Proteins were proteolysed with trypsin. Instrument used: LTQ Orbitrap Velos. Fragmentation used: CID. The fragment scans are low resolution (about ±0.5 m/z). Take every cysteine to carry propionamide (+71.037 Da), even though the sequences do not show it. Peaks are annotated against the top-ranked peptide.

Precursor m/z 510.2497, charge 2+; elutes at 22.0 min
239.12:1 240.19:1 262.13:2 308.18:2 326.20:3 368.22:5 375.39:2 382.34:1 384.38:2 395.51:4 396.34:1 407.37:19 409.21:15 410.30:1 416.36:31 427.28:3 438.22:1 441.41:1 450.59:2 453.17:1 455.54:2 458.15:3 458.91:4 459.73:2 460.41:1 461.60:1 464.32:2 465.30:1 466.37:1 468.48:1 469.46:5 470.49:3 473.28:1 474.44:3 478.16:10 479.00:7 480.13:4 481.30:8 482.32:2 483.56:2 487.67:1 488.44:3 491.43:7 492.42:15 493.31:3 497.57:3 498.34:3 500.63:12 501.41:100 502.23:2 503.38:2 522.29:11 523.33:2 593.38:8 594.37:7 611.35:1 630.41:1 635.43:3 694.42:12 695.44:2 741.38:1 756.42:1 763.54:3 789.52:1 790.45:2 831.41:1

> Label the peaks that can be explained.
262.13 (y2), 326.20 (b3), 407.37 (y7-H2O++), 409.21 (y3), 410.30 (y3 13C), 416.36 (y7++), 427.28 (b4), 501.41 (precursor-H2O++), 522.29 (y4), 523.33 (y4 13C), 593.38 (y5), 694.42 (y6), 695.44 (y6 13C)

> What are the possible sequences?
1. TSHTAIM(ox)SR - high

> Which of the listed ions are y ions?
y2, y3, y4, y5, y6 and y7.

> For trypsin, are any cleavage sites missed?
No missed sites.